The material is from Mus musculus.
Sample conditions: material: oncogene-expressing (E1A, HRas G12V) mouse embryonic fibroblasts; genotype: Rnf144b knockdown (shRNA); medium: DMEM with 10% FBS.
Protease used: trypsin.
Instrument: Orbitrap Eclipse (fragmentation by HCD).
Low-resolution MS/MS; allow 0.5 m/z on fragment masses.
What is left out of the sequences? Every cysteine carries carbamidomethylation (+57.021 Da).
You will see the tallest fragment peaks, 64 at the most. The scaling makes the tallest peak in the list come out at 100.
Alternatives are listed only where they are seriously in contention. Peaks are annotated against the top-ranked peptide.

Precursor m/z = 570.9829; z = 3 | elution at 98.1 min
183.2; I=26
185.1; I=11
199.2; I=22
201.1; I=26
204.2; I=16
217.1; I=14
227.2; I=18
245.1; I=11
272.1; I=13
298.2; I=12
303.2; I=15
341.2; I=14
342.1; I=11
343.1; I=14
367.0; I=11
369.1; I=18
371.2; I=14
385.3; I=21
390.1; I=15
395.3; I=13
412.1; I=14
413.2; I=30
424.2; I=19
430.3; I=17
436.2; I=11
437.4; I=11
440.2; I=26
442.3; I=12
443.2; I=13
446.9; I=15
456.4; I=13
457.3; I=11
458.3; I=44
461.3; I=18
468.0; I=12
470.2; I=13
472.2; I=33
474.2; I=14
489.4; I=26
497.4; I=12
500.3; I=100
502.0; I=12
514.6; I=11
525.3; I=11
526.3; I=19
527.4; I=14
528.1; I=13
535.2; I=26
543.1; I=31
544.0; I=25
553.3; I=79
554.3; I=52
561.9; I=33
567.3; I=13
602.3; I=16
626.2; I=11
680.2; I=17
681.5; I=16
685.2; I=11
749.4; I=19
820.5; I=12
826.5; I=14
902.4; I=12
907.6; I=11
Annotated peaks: y2 204.2; y3 303.2; y5 489.4; y6 602.3; y7 749.4; y8 820.5; y9 907.6; y10++ 528.1; b2 227.2; y4-NH3 385.3; a2 199.2
First choice: LLDESVFSAFLSVVGK (confident, 99%)
Molecular formula: C80H127N17O24 | Calculated mass: 1709.9240 Da | Mass error: +1.7 ppm | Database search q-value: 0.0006 | Protein's organism: Mus musculus | Order taken from the database: D3-V6, S12-V13, G15-K16